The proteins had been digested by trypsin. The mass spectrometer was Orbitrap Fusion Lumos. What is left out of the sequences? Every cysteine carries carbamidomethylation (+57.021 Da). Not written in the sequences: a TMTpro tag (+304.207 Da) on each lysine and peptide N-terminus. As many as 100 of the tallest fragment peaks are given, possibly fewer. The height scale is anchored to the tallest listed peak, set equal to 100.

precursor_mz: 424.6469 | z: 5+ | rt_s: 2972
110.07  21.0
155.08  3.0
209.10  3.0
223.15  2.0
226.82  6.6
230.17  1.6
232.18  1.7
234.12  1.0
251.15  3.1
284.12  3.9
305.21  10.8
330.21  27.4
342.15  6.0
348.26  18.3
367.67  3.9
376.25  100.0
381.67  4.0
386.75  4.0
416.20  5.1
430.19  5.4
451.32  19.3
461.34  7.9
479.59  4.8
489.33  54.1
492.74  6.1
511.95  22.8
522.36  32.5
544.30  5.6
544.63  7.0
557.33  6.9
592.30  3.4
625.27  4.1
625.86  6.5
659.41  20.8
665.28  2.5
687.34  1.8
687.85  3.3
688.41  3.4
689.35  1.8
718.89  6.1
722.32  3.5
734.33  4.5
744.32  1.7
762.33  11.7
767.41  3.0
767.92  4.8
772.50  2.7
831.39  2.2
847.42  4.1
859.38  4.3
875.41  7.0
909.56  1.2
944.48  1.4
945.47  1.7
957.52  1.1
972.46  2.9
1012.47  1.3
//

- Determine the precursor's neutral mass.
  It is 2118.198 Da, since (m/z − 1.00728) × 5 gives that value.

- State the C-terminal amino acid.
  Lysine, i.e. K.

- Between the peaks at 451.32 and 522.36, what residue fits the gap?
  Here the gap is 71.04, a match for alanine (A) with its residue mass of 71.04.

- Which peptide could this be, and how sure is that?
  1. ALPPGEHGFHIHAK: confident, 99%

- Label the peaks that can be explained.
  {"110.07": "Imm-H", "155.08": "int PG", "209.10": "int HA", "223.15": "int HI-CO", "251.15": "int HI", "284.12": "int PGE", "305.21": "whole tag", "330.21": "y3^2+", "342.15": "int HGF", "348.26": "a1", "376.25": "b1", "386.75": "y4^2+", "451.32": "y1", "461.34": "a2", "479.59": "y10^3+", "489.33": "b2", "511.95": "y11^3+", "522.36": "y2", "544.30": "y12^3+", "544.63": "y12^3+ isotope", "557.33": "y7^2+", "625.27": "int PGEHGF", "625.86": "y8^2+", "659.41": "y3", "718.89": "y10^2+", "767.41": "y11^2+", "767.92": "y11^2+ isotope", "772.50": "y4", "909.56": "y5"}

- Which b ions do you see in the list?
  b1 and b2.